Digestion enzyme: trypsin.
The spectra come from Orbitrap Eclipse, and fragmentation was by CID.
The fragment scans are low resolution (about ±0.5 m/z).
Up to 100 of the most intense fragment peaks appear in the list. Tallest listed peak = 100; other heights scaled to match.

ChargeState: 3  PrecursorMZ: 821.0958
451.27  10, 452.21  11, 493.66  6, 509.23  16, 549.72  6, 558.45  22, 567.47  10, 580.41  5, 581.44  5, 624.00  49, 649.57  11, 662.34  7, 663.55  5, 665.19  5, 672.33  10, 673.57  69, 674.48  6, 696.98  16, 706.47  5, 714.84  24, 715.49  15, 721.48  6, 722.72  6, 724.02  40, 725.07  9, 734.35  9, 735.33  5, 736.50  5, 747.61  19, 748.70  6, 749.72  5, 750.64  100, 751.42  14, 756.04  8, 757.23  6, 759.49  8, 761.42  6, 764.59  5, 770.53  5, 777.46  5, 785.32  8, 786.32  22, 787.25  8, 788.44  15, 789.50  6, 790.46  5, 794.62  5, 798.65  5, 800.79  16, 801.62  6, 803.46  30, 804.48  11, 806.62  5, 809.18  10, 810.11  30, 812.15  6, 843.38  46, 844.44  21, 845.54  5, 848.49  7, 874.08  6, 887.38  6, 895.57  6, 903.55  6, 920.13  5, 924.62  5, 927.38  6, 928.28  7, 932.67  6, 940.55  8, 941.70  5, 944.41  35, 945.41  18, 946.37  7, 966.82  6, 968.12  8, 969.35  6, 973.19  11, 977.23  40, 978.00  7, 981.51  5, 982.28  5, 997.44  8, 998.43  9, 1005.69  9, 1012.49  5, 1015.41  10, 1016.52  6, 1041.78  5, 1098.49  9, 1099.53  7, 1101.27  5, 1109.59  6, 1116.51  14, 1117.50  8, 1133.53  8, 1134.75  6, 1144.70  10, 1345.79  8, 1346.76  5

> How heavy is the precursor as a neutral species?
The value is 2460.266 Da, the product of (m/z − 1.00728) and 3.

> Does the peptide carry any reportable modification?
Yes, a TMTpro tag on the N-terminus.

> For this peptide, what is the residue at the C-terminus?
Arginine (R).

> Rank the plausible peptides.
[TMTpro]-LWEGLTELVTATGNYGNYR (prob. 99%)

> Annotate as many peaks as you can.
452.21	y3
509.23	y4
672.33	y5
786.32	y6
843.38	y7
944.41	y8
1015.41	y9
1116.51	y10
903.55	b5
1133.53	b7
567.47	b7++
624.00	b8++
1345.79	b9
673.57	b9++
724.02	b10++
759.49	b11++
810.11	b12++
977.23	b15++
1005.69	b16++
927.38	y8-NH3
997.44	y9-H2O
998.43	y9-NH3
1098.49	y10-H2O
750.64	b11-H2O++
787.25	y6 M+1
844.44	y7 M+1
945.41	y8 M+1
1016.52	y9 M+1
1099.53	y10-H2O M+1
1117.50	y10 M+1
1346.76	b9 M+1

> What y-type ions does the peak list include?
y3, y4, y5, y6, y7, y8, y9 and y10.